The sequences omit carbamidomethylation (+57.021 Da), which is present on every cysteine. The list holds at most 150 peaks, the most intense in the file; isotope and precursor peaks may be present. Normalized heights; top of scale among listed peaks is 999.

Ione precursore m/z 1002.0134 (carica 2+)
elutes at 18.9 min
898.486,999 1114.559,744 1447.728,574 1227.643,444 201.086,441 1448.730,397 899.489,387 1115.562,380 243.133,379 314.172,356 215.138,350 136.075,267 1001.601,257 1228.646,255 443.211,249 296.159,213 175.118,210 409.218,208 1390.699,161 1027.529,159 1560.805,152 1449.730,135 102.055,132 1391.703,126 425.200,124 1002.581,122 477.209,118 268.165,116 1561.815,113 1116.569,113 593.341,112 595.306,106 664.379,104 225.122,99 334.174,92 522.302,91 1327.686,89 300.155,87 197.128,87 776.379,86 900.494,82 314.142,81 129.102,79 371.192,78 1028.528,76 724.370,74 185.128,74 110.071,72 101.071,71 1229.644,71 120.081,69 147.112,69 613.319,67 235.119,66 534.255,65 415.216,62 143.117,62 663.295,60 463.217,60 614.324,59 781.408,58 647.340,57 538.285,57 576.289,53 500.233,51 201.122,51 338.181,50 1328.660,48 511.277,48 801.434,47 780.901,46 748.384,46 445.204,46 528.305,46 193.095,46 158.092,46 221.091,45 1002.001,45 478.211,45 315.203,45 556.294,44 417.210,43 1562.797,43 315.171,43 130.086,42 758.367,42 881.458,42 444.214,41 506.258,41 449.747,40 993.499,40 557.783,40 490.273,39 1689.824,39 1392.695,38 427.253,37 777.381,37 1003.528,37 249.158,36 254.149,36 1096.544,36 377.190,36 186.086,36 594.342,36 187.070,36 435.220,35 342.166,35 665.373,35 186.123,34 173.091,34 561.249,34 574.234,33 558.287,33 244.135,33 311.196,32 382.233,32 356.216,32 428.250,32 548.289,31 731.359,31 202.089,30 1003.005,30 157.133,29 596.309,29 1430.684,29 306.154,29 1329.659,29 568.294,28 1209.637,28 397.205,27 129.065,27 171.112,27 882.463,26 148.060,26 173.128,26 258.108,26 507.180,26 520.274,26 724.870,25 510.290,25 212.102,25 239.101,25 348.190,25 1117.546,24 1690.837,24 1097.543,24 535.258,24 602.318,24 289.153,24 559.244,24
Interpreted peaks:
175.118: y1
338.181: y2
409.218: y3
522.302: y4
593.341: y5
664.379: y6
801.434: y7
898.486: y8
1027.529: y9
1114.559: y10
557.783: y10(2+)
1227.643: y11
1390.699: y12
1447.728: y13
724.370: y13(2+)
1560.805: y14
780.901: y14(2+)
243.133: b2
314.172: b3
443.211: b4
556.294: b5
613.319: b6
776.379: b7
158.092: y1-NH3
881.458: y8-NH3
1096.544: y10-H2O
1209.637: y11-H2O
225.122: b2-H2O
296.159: b3-H2O
425.200: b4-H2O
538.285: b5-H2O
595.306: b6-H2O
758.367: b7-H2O
102.055: a1
215.138: a2
415.216: a4
748.384: a7
993.499: precursor-NH3(2+)
143.117: LG-CO internal
157.133: LA-CO internal
171.112: LG internal
173.091: AE-CO internal
173.128: IS-CO internal
185.128: LA internal
193.095: GY-CO internal
201.086: AE internal
201.122: IS internal
221.091: GY internal
235.119: PH internal
300.155: ELG internal
306.154: PHA internal
334.174: LGY internal
348.190: IAY internal
371.192: AELG internal
377.190: PHAA internal
427.253: LAEL internal
463.217: ELGY internal
490.273: PHAAI internal
110.071: imm H
136.075: imm Y
202.089: AE internal+i
244.135: b2+i
444.214: b4+i
558.287: y10(2+)+i
594.342: y5+i
596.309: b6-H2O+i
724.870: y13(2+)+i
777.381: b7+i
781.408: y14(2+)+i
882.463: y8-NH3+i
899.489: y8+i
900.494: y8+2i
1028.528: y9+i
1097.543: y10-H2O+i
1115.562: y10+i
1116.569: y10+2i
1228.646: y11+i
1229.644: y11+2i
1391.703: y12+i
1392.695: y12+2i
1448.730: y13+i
1449.730: y13+2i
1561.815: y14+i
Proposed peptides:
#1 ELAELGYISEPHAAIAYR, 99%
Chemical formula: C91H139N23O28
Backbone bonds with an ion: 16 of 17
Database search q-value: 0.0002
Observed mass: 2002.012 Da

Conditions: Proteins were subjected to digestion with trypsin. These are HCD spectra acquired on Q Exactive HF.